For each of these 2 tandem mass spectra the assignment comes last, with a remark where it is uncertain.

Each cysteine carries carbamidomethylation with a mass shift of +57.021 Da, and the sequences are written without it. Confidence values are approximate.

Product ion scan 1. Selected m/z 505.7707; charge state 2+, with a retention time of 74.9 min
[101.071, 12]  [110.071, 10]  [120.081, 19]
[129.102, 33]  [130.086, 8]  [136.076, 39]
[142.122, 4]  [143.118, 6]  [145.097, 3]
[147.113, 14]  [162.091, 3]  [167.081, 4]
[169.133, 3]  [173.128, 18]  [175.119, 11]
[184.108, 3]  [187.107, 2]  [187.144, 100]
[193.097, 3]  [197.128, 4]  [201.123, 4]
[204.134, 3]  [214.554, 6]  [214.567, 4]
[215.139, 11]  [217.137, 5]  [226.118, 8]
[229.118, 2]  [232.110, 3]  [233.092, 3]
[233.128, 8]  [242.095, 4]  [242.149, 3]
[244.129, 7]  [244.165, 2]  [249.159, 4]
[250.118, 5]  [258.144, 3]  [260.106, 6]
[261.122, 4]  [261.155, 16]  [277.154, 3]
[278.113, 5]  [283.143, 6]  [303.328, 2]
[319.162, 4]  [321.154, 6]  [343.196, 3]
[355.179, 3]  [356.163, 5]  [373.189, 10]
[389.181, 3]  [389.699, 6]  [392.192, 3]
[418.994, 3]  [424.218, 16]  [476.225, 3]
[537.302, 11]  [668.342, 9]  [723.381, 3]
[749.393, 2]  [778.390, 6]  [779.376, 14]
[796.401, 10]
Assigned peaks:
101.071 → immonium Q
129.102 → y1-H2O
130.086 → y1-NH3
136.076 → immonium Y
147.113 → y1
187.144 → a2
197.128 → b2-H2O
215.139 → b2
232.110 → internal QM-CO
242.149 → internal IQ
244.129 → y2-NH3
249.159 → internal LY-CO
250.118 → internal YN-CO
260.106 → internal QM
261.155 → y2
277.154 → internal LY
278.113 → internal YN
343.196 → b3
373.189 → internal IQM
424.218 → y3
537.302 → y4
668.342 → y5
779.376 → y6-NH3
796.401 → y6
Leading candidate: TIQMLYNK (low, 50%); else TLQMLYNK (low, 50%)
Mass alone cannot separate the I and L versions.

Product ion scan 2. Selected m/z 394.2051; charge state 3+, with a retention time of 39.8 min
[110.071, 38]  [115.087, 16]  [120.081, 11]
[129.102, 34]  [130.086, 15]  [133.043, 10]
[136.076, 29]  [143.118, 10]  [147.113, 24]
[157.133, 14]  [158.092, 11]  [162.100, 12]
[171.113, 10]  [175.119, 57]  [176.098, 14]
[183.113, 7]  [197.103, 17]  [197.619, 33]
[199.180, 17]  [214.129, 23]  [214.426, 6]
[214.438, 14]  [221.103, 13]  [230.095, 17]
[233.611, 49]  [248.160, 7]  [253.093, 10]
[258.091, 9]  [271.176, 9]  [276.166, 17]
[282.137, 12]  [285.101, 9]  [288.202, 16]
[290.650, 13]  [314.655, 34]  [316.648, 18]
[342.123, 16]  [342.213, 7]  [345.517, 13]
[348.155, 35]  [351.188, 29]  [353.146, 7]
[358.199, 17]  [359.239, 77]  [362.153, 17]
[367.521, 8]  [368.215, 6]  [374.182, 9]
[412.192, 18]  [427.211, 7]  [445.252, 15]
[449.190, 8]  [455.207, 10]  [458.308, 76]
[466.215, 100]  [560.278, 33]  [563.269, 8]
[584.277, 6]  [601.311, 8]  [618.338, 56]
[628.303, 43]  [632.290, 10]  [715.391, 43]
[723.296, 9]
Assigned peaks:
110.071 → immonium H
133.043 → immonium C(cam)
143.118 → internal VA-CO
158.092 → y1-NH3
171.113 → internal VA
175.119 → y1
176.098 → b3^2
197.103 → b2-NH3
214.129 → b2
230.095 → internal PC-CO
233.611 → b4^2
253.093 → internal HD
258.091 → internal PC
271.176 → y2-NH3
282.137 → b5^2
288.202 → y2
342.213 → y3-NH3
351.188 → b3
353.146 → b6-H2O^2
358.199 → y6^2
359.239 → y3
362.153 → b6^2
449.190 → b4-NH3
458.308 → y4
466.215 → b4
563.269 → b5
601.311 → y5-NH3
618.338 → y5
715.391 → y6
723.296 → b6
Leading candidate: GRHDPCVAIR (medium, 75%); else GRHDPCVALR (very low, 25%)
Mass alone cannot separate the I and L versions.

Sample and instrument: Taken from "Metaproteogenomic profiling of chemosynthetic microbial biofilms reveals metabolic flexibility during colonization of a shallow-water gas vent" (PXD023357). Experimental condition: organism: microbial mat metagenome (Epsilon- and Gammaproteobacteria); material: filamentous microbial biofilm; setting: shallow-water marine gas vent, about 3 m depth; extract: total protein, Laemmli buffer and urea, in-gel trypsin digest; method: label-free nanoLC-MS/MS, C18, Q Exactive HF, data-dependent acquisition. Enzyme: trypsin.